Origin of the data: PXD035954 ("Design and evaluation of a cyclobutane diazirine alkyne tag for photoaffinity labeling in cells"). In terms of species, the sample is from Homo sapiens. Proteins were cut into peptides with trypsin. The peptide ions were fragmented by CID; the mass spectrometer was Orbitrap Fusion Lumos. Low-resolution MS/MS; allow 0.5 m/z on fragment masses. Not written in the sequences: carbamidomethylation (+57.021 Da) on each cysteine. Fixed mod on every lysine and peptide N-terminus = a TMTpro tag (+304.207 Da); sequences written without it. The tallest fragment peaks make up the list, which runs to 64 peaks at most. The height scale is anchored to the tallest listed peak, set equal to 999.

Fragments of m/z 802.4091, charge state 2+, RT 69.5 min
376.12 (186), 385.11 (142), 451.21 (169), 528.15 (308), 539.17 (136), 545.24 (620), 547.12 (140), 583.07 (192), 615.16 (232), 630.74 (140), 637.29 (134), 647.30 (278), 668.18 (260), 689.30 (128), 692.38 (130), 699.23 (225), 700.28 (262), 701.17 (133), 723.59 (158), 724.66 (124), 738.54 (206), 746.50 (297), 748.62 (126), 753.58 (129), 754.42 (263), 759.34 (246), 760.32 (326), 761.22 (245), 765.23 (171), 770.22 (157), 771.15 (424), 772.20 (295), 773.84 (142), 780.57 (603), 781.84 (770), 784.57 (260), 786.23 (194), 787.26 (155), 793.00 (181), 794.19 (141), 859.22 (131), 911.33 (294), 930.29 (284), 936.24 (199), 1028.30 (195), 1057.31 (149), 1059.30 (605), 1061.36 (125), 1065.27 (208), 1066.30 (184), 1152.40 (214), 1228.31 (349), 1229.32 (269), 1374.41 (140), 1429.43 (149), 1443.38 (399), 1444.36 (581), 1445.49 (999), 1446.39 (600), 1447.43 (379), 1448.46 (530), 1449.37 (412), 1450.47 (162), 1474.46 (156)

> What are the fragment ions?
376.12 = b1, 385.11 = y3, 539.17 = b2, 545.24 = y4, 668.18 = b3, 930.29 = b5, 936.24 = y7, 1059.30 = b6, 1065.27 = y8, 1228.31 = y9, 1229.32 = y9 isotope, 1429.43 = b9

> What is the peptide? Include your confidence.
AYEYVECPIR (99%)

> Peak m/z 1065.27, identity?
Peak at m/z 1065.27, assigned y8: the last 8 residues (EYVECPIR), charge 1+.